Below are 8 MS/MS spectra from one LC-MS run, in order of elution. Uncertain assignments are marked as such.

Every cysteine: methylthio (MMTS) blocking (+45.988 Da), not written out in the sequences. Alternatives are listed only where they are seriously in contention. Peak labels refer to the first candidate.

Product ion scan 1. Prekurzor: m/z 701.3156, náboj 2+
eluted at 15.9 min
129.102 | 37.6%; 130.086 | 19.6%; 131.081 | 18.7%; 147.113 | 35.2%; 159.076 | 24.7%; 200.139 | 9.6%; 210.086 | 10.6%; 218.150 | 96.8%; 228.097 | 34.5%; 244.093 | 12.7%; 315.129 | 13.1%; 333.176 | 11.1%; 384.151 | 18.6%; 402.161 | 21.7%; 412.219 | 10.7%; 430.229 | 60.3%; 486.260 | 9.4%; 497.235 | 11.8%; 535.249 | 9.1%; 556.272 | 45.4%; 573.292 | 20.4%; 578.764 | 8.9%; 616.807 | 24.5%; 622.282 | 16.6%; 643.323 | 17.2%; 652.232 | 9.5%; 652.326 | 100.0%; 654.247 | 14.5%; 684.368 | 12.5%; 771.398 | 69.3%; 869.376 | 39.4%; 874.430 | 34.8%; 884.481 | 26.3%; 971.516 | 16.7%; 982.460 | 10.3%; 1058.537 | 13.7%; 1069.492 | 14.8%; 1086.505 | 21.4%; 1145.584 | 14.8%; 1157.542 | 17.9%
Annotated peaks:
y1 147.113
y2 218.150
y3 333.176
y4 430.229
y6 654.247
y8 869.376
y9 982.460
y10 1069.492
y10^2 535.249
y11^2 578.764
y12^2 622.282
b2 159.076
y1-H2O 129.102
y1-NH3 130.086
y2-H2O 200.139
y4-H2O 412.219
y6-H3PO4 556.272
y7-H3PO4 684.368
y8-H3PO4 771.398
y9-H3PO4 884.481
y10-H3PO4 971.516
y10-H3PO4^2 486.260
y11-H3PO4 1058.537
y12-H3PO4 1145.584
y12-H3PO4^2 573.292
y13-H3PO4^2 616.807
b3-H2O 228.097
b4-H2O 315.129
b5-H2O 402.161
b10-H3PO4 874.430
b12-H3PO4 1086.505
b13-H3PO4 1157.542
a2 131.081
p-H3PO4^2 652.326
Candidate peptides: {"ASSSSISKGS[Phospho]PDAK": "98%"}

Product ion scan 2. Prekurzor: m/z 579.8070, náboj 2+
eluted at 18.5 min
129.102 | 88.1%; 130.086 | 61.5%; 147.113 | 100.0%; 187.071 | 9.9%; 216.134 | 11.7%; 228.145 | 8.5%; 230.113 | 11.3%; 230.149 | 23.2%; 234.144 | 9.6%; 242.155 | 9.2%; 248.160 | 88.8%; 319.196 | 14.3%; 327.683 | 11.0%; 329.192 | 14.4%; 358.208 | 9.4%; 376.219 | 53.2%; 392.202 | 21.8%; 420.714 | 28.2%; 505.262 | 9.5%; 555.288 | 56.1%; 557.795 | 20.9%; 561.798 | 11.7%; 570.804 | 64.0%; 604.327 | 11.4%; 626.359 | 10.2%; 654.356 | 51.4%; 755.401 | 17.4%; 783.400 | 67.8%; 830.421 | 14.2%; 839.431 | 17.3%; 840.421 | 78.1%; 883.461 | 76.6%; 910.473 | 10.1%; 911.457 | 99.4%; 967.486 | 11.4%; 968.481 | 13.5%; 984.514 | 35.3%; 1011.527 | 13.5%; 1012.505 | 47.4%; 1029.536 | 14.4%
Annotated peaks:
y1 147.113
y2 248.160
y3 319.196
y4 376.219
y5 505.262
y6 604.327
y8 830.421
b2 228.145
b3 329.192
b5 555.288
b6 654.356
b6^2 327.683
b7 783.400
b7^2 392.202
b8 840.421
b8^2 420.714
b9 911.457
b10 1012.505
y1-H2O 129.102
y1-NH3 130.086
y2-H2O 230.149
y4-H2O 358.208
a6 626.359
a7 755.401
a9 883.461
a10 984.514
p-H2O^2 570.804
EG internal 187.071
GAT internal 230.113
Candidate peptides: {"RATPQ[Deamidated]VEGATK": "98%"}

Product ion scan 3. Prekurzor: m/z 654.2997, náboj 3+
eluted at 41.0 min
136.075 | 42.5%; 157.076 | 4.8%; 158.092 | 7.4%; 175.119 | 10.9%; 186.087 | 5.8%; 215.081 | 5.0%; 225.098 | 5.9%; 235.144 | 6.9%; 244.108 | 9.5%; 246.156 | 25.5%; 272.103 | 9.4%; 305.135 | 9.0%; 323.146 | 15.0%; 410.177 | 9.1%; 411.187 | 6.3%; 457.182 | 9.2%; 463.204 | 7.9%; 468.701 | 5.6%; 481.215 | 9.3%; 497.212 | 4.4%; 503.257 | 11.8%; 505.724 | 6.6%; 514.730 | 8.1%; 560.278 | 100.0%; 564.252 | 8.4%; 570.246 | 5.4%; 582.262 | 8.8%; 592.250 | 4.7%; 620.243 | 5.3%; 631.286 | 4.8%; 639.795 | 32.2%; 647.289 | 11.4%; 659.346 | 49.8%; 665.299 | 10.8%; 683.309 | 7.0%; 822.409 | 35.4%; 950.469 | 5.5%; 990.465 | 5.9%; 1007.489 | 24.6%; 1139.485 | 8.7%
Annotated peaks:
y1 175.119
y2 246.156
b4 463.204
y1-NH3 158.092
y10-NH3 1139.485
y10-NH3^2 570.246
Candidate peptides: {"CLSLGRQSVQDRSGT[Phospho]AR via the M+1 peak": "20%", "MALM[Oxidation]GSLNVSSAVS[Phospho]SSPAR": "10%", "MALM[Oxidation]GSLNVS[Phospho]SAVSSSPAR": "10%", "MALM[Oxidation]GSLNVSS[Phospho]AVSSSPAR": "5%"}

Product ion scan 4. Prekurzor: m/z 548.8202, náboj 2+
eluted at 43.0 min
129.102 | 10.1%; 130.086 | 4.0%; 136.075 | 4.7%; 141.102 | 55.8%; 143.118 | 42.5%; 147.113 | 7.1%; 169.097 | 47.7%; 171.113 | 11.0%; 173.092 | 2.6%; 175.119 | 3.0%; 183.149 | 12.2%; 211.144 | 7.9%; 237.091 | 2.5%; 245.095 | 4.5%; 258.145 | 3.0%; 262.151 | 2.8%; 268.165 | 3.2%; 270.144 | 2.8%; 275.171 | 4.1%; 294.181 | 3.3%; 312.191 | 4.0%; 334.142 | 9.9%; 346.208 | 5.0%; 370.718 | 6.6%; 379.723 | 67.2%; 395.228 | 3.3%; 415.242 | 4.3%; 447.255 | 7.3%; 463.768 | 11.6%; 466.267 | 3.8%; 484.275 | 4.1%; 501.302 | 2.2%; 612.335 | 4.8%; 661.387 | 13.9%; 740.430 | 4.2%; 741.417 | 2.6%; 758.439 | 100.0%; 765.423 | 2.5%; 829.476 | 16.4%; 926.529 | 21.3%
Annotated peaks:
y1 147.113
y2 275.171
y3 346.208
y4 447.255
y6 661.387
y7 758.439
y7^2 379.723
y8 829.476
y8^2 415.242
y9 926.529
y9^2 463.768
b2 171.113
b3 268.165
y1-H2O 129.102
y1-NH3 130.086
y2-NH3 258.145
y7-H2O 740.430
y7-NH3 741.417
y7-H2O^2 370.718
a2 143.118
PA-CO internal 141.102
PA internal 169.097
TA internal 173.092
PL-CO internal 183.149
PL internal 211.144
PLT-H2O internal 294.181
PLT internal 312.191
PLTTA internal 484.275
PLTTAQ internal 612.335
Candidate peptides: {"AVPAPLTTAQK": "99%"}

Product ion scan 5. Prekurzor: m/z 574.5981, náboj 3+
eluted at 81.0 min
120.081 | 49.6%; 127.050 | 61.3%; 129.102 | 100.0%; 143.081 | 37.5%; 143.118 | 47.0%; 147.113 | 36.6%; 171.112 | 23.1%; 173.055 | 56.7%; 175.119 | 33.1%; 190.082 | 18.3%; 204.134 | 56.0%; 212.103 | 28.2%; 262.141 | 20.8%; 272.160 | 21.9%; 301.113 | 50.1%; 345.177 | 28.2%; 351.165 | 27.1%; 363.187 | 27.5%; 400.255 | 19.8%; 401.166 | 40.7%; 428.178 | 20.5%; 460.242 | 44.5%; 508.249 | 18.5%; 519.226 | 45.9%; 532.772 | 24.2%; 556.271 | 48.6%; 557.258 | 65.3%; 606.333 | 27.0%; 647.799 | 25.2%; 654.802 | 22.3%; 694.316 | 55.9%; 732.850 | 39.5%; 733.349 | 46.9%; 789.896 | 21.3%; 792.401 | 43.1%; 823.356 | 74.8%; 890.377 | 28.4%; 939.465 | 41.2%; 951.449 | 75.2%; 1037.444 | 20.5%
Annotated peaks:
y1 147.113
y2 204.134
y4 400.255
y8 890.377
y9 1037.444
y9^2 519.226
y12^2 654.802
b2 173.055
b3 301.113
y1-H2O 129.102
y6-H3PO4 606.333
y8-H3PO4 792.401
y9-H3PO4 939.465
LTG internal 272.160
F immonium 120.081
Candidate peptides: {"GDQLTGIFGEHS[Phospho]PVGK": "98%"}

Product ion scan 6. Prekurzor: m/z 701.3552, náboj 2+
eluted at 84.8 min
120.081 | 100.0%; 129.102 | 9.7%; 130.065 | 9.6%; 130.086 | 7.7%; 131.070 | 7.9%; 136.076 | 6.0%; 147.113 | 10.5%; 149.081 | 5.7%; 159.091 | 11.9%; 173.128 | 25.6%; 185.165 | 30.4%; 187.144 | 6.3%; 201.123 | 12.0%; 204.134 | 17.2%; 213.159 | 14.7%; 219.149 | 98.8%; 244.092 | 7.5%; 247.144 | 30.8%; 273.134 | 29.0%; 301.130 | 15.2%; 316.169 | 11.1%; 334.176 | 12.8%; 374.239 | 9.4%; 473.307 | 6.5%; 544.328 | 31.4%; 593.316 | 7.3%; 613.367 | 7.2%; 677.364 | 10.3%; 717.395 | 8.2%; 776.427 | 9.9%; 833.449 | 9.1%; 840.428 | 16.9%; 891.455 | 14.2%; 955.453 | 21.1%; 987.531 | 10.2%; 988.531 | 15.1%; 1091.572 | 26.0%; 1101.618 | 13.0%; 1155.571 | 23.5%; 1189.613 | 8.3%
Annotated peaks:
y1 147.113
y4 473.307
y6 677.364
y7 840.428
y8 955.453
y10 1155.571
b2 247.144
b3 334.176
y1-H2O 129.102
y1-NH3 130.086
y6-CH4SO 613.367
y7-CH4SO 776.427
y8-CH4SO 891.455
y10-CH4SO 1091.572
b3-H2O 316.169
a2 219.149
SL-CO internal 173.128
VL-CO internal 185.165
SL internal 201.123
VL internal 213.159
F immonium 120.081
Y immonium 136.076
Candidate peptides: {"FVSLDYGM[Oxidation]NVLK": "99%"}

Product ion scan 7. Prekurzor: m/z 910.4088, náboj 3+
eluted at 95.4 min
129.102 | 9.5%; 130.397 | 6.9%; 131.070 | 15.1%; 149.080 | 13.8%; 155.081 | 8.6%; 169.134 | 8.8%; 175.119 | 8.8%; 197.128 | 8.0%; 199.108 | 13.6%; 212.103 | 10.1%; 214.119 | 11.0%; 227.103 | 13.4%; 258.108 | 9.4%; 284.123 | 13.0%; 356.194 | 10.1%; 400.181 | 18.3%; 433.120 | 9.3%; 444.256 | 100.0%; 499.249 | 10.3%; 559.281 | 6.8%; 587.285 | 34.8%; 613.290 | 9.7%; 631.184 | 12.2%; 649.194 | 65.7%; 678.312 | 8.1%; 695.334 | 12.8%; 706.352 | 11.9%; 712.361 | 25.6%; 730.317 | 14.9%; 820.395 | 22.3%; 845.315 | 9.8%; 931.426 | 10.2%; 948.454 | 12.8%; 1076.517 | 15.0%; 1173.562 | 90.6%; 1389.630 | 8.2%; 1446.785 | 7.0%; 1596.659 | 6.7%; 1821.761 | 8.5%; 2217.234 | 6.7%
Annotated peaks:
y1 175.119
y4 444.256
y5 559.281
y6 706.352
y7 820.395
y8 948.454
y10 1076.517
y11 1173.562
y11^2 587.285
y13 1389.630
y17 1821.761
b4 400.181
b5 499.249
b6 613.290
b7 712.361
y4-NH3^2 214.119
y8-NH3 931.426
PG internal 155.081
VP-CO internal 169.134
VP internal 197.128
PT internal 199.108
PE internal 227.103
Q[Deamidated]Q internal 258.108
PEG internal 284.123
PEGC internal 433.120
PEGCTD internal 649.194
Candidate peptides: {"AAQ[Deamidated]QVNVPVPEGCTDPGAQNFDPTAR": "50%", "AAQQ[Deamidated]VNVPVPEGCTDPGAQNFDPTAR": "45%"}
The doubt is over which residue is modified.

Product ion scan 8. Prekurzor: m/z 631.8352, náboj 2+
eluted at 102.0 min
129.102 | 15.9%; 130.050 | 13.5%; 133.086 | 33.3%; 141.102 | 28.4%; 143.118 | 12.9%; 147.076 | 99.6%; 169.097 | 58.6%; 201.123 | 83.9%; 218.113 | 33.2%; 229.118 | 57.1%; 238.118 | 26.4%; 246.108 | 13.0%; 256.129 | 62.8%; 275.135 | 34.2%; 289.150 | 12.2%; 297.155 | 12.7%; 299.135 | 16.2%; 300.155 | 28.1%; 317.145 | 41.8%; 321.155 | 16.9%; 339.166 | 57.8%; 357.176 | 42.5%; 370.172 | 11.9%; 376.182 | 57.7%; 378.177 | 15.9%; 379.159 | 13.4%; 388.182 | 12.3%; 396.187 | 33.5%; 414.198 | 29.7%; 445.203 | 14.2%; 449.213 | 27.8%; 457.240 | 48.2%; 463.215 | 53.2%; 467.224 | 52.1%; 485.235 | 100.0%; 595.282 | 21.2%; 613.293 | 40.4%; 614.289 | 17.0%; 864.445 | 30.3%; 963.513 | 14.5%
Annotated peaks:
y8 864.445
y9 963.513
b2 229.118
b3 300.155
y1-H2O 129.102
a2 201.123
Candidate peptides: {"DLAVDEFAAIAK": "60%"}

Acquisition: The biological source of the sample is Marchantia polymorpha. Digestion was done with trypsin. Instrument = Orbitrap Exploris 480; fragmentation = HCD.